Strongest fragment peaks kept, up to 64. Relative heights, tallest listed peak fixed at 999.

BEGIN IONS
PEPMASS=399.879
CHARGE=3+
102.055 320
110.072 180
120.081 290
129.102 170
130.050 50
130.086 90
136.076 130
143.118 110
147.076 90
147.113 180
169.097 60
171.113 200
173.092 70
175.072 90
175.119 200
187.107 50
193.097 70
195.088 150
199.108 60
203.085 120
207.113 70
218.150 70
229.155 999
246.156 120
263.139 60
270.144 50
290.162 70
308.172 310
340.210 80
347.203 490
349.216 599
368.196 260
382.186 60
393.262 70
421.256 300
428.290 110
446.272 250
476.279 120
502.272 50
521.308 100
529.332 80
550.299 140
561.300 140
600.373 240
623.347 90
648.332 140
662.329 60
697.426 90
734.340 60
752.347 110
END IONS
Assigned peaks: 175.119 = y1 +R, 246.156 = y2 +A, 347.203 = y3 +T, 446.272 = y4 +V, 561.300 = y5 +D, 648.332 = y6 +S, 502.272 = y9++ +LLE, 195.088 = b2 +HG, 308.172 = b3 +L, 421.256 = b4 +L, 550.299 = b5 +E, 290.162 = b3-H2O, 734.340 = b7-H2O, 393.262 = a4, 102.055 = Imm-E, 110.072 = Imm-H
Rank 1: HGLLESDVTAR
Certainty: 0.99
Modifications: none; Elemental formula: C50H84N16O18; Calculated monoisotopic mass: 1196.6149 Da; Intensity explained: 37%; Cleavages seen: 9 of 10; Protein match: Spectrin alpha chain, erythrocytic 1 (Spta1, P08032); Position in protein: 727-737; Measured neutral mass: 1196.615 Da; Stretches of unproven order: H1-G2

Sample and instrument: organism=Mus musculus. Conditions of this sample: material: brain. Digestion of the proteins employed trypsin. Instrument | Q Exactive.